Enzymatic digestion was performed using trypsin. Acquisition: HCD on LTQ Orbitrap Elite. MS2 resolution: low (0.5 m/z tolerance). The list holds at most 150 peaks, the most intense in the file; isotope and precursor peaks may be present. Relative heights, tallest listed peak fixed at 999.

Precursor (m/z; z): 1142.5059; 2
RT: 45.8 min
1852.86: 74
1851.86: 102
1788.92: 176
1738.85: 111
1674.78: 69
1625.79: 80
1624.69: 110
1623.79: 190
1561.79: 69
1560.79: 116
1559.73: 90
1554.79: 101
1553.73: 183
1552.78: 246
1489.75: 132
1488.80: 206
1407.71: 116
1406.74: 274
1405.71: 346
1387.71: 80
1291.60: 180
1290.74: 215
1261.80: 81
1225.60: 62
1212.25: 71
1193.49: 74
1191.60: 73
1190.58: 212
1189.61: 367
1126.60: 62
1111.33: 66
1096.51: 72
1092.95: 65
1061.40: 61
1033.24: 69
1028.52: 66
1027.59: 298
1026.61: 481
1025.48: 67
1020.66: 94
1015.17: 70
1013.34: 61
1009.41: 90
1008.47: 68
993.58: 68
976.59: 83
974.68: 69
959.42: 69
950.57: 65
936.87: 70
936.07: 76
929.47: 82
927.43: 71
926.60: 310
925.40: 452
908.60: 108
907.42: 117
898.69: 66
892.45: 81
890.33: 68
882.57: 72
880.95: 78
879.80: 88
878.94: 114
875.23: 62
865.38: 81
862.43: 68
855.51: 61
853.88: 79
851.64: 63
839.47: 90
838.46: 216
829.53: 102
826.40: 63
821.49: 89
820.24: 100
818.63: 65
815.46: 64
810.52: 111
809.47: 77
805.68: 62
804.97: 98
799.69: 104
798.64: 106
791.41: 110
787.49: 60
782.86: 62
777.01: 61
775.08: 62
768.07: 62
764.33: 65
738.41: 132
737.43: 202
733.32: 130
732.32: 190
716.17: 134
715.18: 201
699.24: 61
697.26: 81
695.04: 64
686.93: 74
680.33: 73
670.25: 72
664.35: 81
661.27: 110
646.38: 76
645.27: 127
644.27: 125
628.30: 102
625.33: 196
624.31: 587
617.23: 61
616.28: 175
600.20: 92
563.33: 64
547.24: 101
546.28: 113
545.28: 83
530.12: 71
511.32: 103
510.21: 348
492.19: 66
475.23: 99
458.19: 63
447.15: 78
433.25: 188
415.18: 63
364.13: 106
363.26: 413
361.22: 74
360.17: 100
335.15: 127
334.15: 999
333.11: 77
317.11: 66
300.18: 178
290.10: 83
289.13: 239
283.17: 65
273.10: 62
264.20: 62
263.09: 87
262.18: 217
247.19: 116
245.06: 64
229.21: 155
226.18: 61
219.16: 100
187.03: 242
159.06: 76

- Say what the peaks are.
  m/z 159.06: a2
m/z 187.03: b2
m/z 245.06: y2-NH3
m/z 262.18: y2
m/z 334.15: b3
m/z 363.26: y3
m/z 364.13: y3 M+1
m/z 415.18: b4-H2O
m/z 433.25: b4
m/z 492.19: y4-H2O
m/z 510.21: y4
m/z 511.32: y4 M+1
m/z 547.24: b5
m/z 624.31: y5
m/z 625.33: y5 M+1
m/z 644.27: b6-NH3
m/z 661.27: b6
m/z 732.32: b7
m/z 737.43: y6
m/z 777.01: y13++
m/z 821.49: y7-NH3
m/z 838.46: y7
m/z 839.47: y7 M+1
m/z 862.43: b8-NH3
m/z 925.40: y8
m/z 1008.47: y9-H2O
m/z 1026.61: y9
m/z 1027.59: y9 M+1
m/z 1189.61: y10
m/z 1190.58: y10 M+1
m/z 1290.74: y11
m/z 1291.60: y11 M+1
m/z 1387.71: y12-H2O
m/z 1405.71: y12
m/z 1406.74: y12 M+1
m/z 1552.78: y13
m/z 1553.73: y13 M+1
m/z 1623.79: y14
m/z 1624.69: y14 M+1
m/z 1851.86: y16
m/z 1852.86: y16 M+1

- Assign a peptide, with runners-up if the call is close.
  DAFVNNAM[Oxidation]DTYTSTLNFTDK (confident, 99%)

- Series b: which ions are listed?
  b2, b3, b4, b5, b6 and b7.

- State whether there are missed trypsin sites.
  None were missed.

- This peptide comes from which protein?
  SLH domain-containing protein (Ccel_3398, B8I1Q1, Ruminiclostridium cellulolyticum), residues 627 to 646.